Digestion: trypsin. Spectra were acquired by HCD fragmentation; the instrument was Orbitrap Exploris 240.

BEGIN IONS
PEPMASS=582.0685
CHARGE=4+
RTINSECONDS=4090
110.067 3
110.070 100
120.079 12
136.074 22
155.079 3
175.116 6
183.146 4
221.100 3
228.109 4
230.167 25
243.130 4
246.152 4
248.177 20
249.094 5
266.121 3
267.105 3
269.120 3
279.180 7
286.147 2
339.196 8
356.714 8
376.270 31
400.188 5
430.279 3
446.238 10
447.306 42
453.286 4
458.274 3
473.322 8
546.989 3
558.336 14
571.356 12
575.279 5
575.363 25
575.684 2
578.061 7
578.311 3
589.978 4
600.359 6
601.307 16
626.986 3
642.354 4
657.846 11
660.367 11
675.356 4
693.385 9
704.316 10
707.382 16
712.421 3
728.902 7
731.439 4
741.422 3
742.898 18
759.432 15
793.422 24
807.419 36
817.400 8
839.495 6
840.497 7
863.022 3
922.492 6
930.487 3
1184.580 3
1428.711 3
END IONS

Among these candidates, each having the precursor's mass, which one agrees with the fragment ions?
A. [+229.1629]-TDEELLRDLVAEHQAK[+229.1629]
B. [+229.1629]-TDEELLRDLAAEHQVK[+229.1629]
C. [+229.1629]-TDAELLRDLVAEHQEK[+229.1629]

Choice A ([+229.1629]-TDEELLRDLVAEHQAK[+229.1629]).

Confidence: confident
Interpreted peaks: immonium H (110.070); y2+ (447.306); b12++ (807.419); y1+ (376.270); cleaved tag (230.167); y3+ (575.363); b11++ (742.898); b8++ (601.307); b10++ (707.382); y3-NH3+ (558.336); b9++ (657.846); b4+ (704.316); b2+ (446.238); b5+ (817.400); y4++ (356.714); b3+ (575.279); int(EH-H2O) (249.094); int(EL) (243.130); b6+ (930.487); b14+++ (626.986); b8-NH3+ (1184.580); int(EH) (267.105); int(HQ) (266.121); y4+ (712.421); y2-NH3+ (430.279)